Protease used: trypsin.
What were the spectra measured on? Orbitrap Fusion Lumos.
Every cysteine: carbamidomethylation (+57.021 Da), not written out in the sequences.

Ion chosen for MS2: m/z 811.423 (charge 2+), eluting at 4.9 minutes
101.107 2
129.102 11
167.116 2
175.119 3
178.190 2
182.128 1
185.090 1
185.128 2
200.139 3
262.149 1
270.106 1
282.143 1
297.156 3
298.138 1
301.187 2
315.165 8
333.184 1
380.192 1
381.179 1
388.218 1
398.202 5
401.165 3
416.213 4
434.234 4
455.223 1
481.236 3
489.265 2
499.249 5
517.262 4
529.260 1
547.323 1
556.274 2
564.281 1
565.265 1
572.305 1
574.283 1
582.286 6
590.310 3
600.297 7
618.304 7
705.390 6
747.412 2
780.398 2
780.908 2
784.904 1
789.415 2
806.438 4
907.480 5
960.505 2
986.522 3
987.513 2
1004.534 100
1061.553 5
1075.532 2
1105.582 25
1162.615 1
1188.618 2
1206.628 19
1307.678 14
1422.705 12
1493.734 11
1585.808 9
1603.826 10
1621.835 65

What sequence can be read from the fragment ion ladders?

Precursor at m/z 811.423 and 2+, hence neutral mass 1620.831 Da.

y ions, from the C-terminus, starting at water plus a proton (19.018):
y1 175.119: +156.101 = R
y2 262.149: +87.030 = S
y3 333.184: +71.035 = A
y4 434.234: +101.050 = T
y5 547.323: +113.089 = L/I
y7 705.390: +158.067 = a gap (could be A + S, or G + T, in either order)
y8 806.438: +101.048 = T
y9 907.480: +101.042 = T
y10 1004.534: +97.054 = P
y11 1105.582: +101.048 = T
y12 1206.628: +101.046 = T
y13 1307.678: +101.050 = T
y14 1422.705: +115.027 = D
y15 1493.734: +71.029 = A
The whole peptide (MH+) lies 128.10 above the last y ion, matching K

The b ions, taken from the N-terminus, build up from a proton (1.007):
b2 200.139: +199.132 = a gap (could be A + K, in either order)
b3 315.165: +115.026 = D
b4 416.213: +101.048 = T
b5 517.262: +101.049 = T
b6 618.304: +101.042 = T
b(n) 1075.532: +457.228 = a gap of unknown composition
b(n) 1188.618: +113.086 = L/I

These singly charged ions give only part of the sequence: KADTTTPTT[158.067]LTASR. Leu and Ile weigh the same, so both are written L.

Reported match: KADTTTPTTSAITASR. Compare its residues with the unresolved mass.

The gap of 158.067 is SA, calculated 158.069.
Whole peptide: calculated 1620.832 Da, measured 1620.831.

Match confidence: 99%
Assignments: 101.107 (a1), 175.119 (y1), 182.128 (b2-H2O), 185.128 (internal AI), 200.139 (b2), 262.149 (y2), 297.156 (b3-H2O), 298.138 (b3-NH3), 315.165 (b3), 333.184 (y3), 388.218 (a4), 398.202 (b4-H2O), 416.213 (b4), 434.234 (y4), 489.265 (a5), 499.249 (b5-H2O), 517.262 (b5), 529.260 (b11-H2O(2+)), 547.323 (y5), 590.310 (a6), 600.297 (b6-H2O), 618.304 (b6), 705.390 (y7), 789.415 (y8-NH3), 806.438 (y8), 907.480 (y9), 986.522 (y10-H2O), 987.513 (y10-NH3), 1004.534 (y10), 1075.532 (b11), 1105.582 (y11), 1188.618 (b12), 1206.628 (y12), 1307.678 (y13), 1422.705 (y14), 1493.734 (y15), 1621.835 (precursor)